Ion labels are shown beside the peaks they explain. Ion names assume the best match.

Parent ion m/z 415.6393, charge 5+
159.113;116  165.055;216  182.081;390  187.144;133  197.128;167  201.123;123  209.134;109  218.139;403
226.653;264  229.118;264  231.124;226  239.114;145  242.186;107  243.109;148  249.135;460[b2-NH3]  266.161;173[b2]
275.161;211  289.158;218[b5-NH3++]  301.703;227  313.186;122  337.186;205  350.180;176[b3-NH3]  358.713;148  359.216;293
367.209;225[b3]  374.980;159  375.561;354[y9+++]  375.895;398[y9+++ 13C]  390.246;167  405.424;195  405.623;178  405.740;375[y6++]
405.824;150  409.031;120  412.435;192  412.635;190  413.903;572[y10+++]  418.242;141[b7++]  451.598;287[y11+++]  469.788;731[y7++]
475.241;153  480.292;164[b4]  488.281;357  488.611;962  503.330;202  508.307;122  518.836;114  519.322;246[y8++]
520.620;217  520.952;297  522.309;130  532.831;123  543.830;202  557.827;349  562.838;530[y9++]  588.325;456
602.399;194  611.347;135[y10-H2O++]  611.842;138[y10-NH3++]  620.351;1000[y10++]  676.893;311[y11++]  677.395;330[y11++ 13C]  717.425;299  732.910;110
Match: KHTLNQIDSVKVWPRRP
Confidence in the match: 99%
Chemical formula: C93H152N30O24
Matched intensity: 42%
Bond coverage: 9 of 16
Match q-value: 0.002
Residues the ladder does not order: K1-H2, N5-Q6, V12-P17

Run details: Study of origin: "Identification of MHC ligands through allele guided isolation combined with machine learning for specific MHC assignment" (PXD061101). The material is from Homo sapiens. Sample conditions: strain: LP-1; material: cell line MHC class I immunopeptides; extract: 50% acetonitrile C18 elution. The experiment did not involve protease digestion of the sample. Fragmentation: HCD; instrument: Q Exactive.